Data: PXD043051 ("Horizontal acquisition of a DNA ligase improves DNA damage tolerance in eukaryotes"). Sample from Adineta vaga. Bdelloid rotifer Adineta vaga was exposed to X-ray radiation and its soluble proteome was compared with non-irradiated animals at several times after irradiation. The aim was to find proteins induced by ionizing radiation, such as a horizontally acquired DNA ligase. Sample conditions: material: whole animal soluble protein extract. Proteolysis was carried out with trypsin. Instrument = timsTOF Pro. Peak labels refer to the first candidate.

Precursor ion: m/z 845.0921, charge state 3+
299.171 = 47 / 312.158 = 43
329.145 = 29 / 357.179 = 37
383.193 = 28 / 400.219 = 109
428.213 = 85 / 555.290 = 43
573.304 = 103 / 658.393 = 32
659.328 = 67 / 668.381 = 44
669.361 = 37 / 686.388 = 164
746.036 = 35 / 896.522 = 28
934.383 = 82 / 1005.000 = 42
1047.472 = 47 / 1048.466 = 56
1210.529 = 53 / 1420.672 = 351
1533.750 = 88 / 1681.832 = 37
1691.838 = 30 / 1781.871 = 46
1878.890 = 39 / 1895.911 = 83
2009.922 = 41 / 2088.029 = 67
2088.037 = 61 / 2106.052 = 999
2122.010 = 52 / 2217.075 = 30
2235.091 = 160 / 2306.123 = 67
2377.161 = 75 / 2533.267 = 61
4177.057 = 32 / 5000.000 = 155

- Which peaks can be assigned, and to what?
  659.328 y(5) | 934.383 y(7) | 1047.472 y(8) | 1210.529 y(9) | 1420.672 y(11) | 1533.750 y(12) | 1781.871 y(14) | 1895.911 y(15) | 1005.000 y(16) 2+ | 2106.052 y(17) | 2235.091 y(18) | 2306.123 y(19) | 2377.161 y(20) | 299.171 b(4) | 428.213 b(5) | 1878.890 y(15)-NH3 | 2088.037 y(17)-H2O | 2217.075 y(18)-H2O | 400.219 a(5) | 2533.267 parent | 573.304 internal PINTF | 686.388 internal PINTFL

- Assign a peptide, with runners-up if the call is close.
  1. GVAAEPINTFLPLYIC[+57.0215]DAHFER (confident)

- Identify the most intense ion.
  The annotation at m/z 2106.052 is y(17), which stands for the last 17 residues (PINTFLPLYICDAHFER), charge 1+.

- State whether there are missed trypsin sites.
  None were missed.

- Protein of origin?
  VWFA domain-containing protein (EDS130_LOCUS23597, A0A814U0L1, Adineta ricciae), residues 515 to 536; it is shared, with other genes numbering 6.

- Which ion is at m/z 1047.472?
  m/z 1047.472 = y(8); the last 8 residues (ICDAHFER), charge 1+.